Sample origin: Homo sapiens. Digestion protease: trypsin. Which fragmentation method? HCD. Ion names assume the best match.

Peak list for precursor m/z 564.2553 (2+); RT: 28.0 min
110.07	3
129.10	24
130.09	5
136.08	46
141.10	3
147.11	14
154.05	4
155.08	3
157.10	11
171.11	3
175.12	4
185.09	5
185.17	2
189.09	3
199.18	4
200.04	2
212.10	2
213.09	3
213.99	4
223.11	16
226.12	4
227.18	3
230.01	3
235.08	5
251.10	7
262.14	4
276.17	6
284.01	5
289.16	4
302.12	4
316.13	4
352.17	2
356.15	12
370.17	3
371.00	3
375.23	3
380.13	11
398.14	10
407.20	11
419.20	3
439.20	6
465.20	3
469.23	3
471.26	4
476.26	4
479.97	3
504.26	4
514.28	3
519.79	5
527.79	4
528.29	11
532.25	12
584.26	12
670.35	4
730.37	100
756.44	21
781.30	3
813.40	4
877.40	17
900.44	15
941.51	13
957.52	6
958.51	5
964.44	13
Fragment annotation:
m/z 147.11: y1 +K
m/z 262.14: y2 +D
m/z 375.23: y3 +L
m/z 504.26: y4 +E
m/z 730.37: y6 +PE
m/z 877.40: y7 +M(+15.99)
m/z 439.20: y7²⁺
m/z 964.44: y8 +S
m/z 251.10: b2 +YS
m/z 398.14: b3 +M(+15.99)
m/z 129.10: y1-H2O
m/z 130.09: y1-NH3
m/z 813.40: y7-CH4SO
m/z 407.20: y7-CH4SO²⁺
m/z 380.13: b3-H2O
m/z 223.11: a2
m/z 532.25: p-CH4SO²⁺
m/z 235.08: int(SM(+15.99))
m/z 356.15: int(PEE)
m/z 584.26: int(PEELD)
m/z 136.08: immonium Y
Suggested sequence: YSM(+15.99)PEELDK 99%
PTMs: oxidation on M3 | Precursor mass error: +9.6 ppm | Matched intensity: 61% | Bond coverage: 7 of 8 | From protein: Protocadherin gamma-A5 (PCDHGA5, Q9Y5G8) | Neutral mass: 1126.496 Da | Order not fixed by the main ion series: P4-E5